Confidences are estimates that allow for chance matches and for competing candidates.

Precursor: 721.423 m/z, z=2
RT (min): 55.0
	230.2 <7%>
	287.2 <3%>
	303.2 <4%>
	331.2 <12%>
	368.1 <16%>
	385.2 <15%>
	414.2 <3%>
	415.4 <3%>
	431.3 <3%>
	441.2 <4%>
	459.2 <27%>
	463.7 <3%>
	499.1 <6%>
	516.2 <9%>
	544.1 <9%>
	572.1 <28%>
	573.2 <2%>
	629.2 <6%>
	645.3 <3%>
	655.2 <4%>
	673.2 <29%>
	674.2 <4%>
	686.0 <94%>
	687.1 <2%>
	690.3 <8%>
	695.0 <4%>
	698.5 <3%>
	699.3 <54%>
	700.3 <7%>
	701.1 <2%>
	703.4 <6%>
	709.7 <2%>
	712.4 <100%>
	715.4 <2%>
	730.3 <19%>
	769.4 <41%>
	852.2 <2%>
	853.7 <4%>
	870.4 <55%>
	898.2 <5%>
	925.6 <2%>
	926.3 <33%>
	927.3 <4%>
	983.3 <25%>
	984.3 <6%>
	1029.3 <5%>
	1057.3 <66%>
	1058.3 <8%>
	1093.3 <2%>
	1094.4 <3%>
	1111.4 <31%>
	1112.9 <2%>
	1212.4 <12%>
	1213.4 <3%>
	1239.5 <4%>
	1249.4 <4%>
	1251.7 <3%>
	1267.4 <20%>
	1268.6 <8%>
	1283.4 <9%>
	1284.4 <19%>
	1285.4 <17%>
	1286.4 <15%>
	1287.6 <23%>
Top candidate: [+229.1629]-TQLTGPVMPIR 99%
Matched intensity: 53%
Backbone bonds with an ion: 8 of 10
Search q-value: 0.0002
Taxon: Mus musculus
Observed mass: 1440.831 Da
Peptide ends: one end was not made by the enzyme
Identified fragments: 1057.3 = b8, 870.4 = y8, 769.4 = y7, 926.3 = b7, 1111.4 = y10, 673.2 = b4, 572.1 = b3, 459.2 = b2, 983.3 = y9, 1267.4 = b10, 730.3 = b5, 368.1 = y3-NH3, 385.2 = y3, 331.2 = b1, 516.2 = y4, 544.1 = a3, 1058.3 = b8 iso1, 984.3 = y9 iso1, 499.1 = y4-NH3, 674.2 = b4 iso1, 1239.5 = a10, 441.2 = b2-H2O, 655.2 = b4-H2O, 927.3 = b7 iso1, 303.2 = a1, 431.3 = a2, 1094.4 = y10-NH3, 645.3 = a4, 852.2 = y8-H2O, 573.2 = b3 iso1, 1093.3 = y10-H2O

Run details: The sample under study is from Mus musculus. Enzyme used for proteolysis: trypsin. The fragmentation method was CID. Fragments were measured at unit resolution, so match them within 0.5 m/z.